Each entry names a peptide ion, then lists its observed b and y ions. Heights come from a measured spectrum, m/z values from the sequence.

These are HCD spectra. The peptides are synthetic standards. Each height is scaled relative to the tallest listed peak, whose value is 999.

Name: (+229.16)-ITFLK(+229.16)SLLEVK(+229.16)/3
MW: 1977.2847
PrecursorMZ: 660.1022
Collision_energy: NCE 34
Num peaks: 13
343.254 749 b1
376.276 999 y1
475.344 500 y2
531.360 500 b5²⁺
574.876 500 b6²⁺
604.387 500 y3
631.418 749 b7²⁺
687.960 500 b8²⁺
717.471 500 y4
752.481 749 b9²⁺
768.002 250 y9²⁺
818.526 999 y10²⁺
917.587 500 y6

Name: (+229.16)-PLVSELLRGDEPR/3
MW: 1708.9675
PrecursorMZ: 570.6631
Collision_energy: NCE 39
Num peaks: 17
175.119 180 y1
272.172 999 y2
401.214 150 y3
440.307 80 b2
478.270 80 y8²⁺
539.375 60 b3
569.363 40 b8²⁺
573.263 70 y5
586.307 10 y10²⁺
626.407 40 b4
635.841 20 y11²⁺
655.388 470 b10²⁺
692.383 20 y12²⁺
719.909 390 b11²⁺
755.450 130 b5
768.435 30 b12²⁺
868.534 50 b6

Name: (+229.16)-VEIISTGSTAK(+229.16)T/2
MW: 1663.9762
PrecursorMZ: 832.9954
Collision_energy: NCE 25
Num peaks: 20
329.239 320 b1
458.281 350 b2
477.323 130 y2
548.361 80 y3
571.365 410 b3
684.449 410 b4
736.440 80 y5
771.481 190 b5
773.466 999 b11²⁺
793.462 220 y6
872.529 120 b6
894.509 150 y7
929.551 40 b7
981.541 360 y8
1016.583 30 b8
1094.625 240 y9
1117.630 30 b9
1188.667 40 b10
1207.710 110 y10
1336.752 150 y11

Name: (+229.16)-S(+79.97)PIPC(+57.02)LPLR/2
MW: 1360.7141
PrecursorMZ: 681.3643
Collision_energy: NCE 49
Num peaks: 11
175.119 999 y1
288.203 60 y2
378.215 40 y6²⁺
385.256 420 y3
397.169 380 b1
498.340 170 y4
607.305 180 b3
658.370 120 y5
755.423 649 y6
868.507 50 y7
965.560 300 y8

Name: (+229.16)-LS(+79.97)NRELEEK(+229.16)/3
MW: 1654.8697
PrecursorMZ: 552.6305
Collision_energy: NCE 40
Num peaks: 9
343.254 230 b1
376.276 829 y1
390.702 80 b4²⁺
505.318 999 y2
516.798 90 y6²⁺
573.819 559 y7²⁺
634.361 819 y3
747.445 440 y4
876.488 250 y5

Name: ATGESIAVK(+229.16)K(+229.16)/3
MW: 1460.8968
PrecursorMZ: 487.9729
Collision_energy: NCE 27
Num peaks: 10
173.092 150 b2
359.156 100 b4
367.270 260 y2²⁺
376.276 270 y1
416.805 290 y3²⁺
452.323 969 y4²⁺
508.865 350 y5²⁺
552.381 999 y6²⁺
616.903 160 y7²⁺
645.413 989 y8²⁺

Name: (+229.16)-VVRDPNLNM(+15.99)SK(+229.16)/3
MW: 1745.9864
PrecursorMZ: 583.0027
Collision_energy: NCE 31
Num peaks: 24
292.708 20 b3²⁺
305.675 10 y3²⁺
329.239 60 b1
350.221 999 b4²⁺
362.697 40 y4²⁺
376.276 180 y1
419.239 20 y5²⁺
428.307 40 b2
455.769 100 b6²⁺
463.308 240 y2
512.311 90 b7²⁺
524.787 50 y7²⁺
569.333 200 b8²⁺
610.343 80 y3
642.850 40 b9²⁺
686.366 30 b10²⁺
699.435 90 b4
709.885 60 y10²⁺
724.386 130 y4
837.470 40 y5
910.531 30 b6
1023.615 30 b7
1048.566 210 y7
1137.658 30 b8

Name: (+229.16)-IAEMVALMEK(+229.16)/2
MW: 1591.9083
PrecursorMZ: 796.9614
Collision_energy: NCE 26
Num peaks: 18
343.254 999 b1
376.276 839 y1
414.291 380 b2
505.318 350 y2
543.334 599 b3
636.359 779 y3
674.374 629 b4
749.443 529 y4
773.443 809 b5
820.480 799 y5
844.480 769 b6
919.548 559 y6
957.564 669 b7
1050.589 440 y7
1088.604 310 b8
1179.631 300 y8
1217.647 370 b9
1250.669 909 y9

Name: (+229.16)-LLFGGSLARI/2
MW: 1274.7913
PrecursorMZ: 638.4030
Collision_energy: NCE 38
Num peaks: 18
132.102 30 y1
288.203 50 y2
343.254 999 b1
359.240 70 y3
456.338 490 b2
472.324 30 y4
559.356 60 y5
572.856 340 b9²⁺
603.407 230 b3
616.378 50 y6
660.428 90 b4
673.399 260 y7
717.450 150 b5
804.482 490 b6
820.468 539 y8
917.566 170 b7
933.552 519 y9
988.603 120 b8

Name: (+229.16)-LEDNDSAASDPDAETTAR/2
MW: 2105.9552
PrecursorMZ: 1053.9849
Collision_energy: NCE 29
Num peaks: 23
175.119 41 y1
343.254 61 b1
448.251 61 y4
472.297 82 b2
587.324 224 b3
648.331 326 y6
701.367 20 b4
816.394 265 b5
860.411 999 y8
903.426 41 b6
974.463 61 b7
975.438 41 y9
1062.470 41 y10
1132.532 41 b9
1133.507 41 y11
1204.544 20 y12
1247.559 714 b10
1291.576 163 y13
1459.639 122 b12
1520.646 102 y15
1635.673 41 y16
1659.718 20 b14
1764.715 41 y17

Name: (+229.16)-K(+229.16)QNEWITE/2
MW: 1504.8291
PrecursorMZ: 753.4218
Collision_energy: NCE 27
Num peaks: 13
148.060 10 y1
249.108 100 y2
362.192 10 y3
479.790 390 b4²⁺
572.829 819 b5²⁺
587.428 30 b1
629.371 999 b6²⁺
679.895 440 b7²⁺
715.487 10 b2
829.530 10 b3
958.572 50 b4
1144.651 40 b5
1257.736 30 b6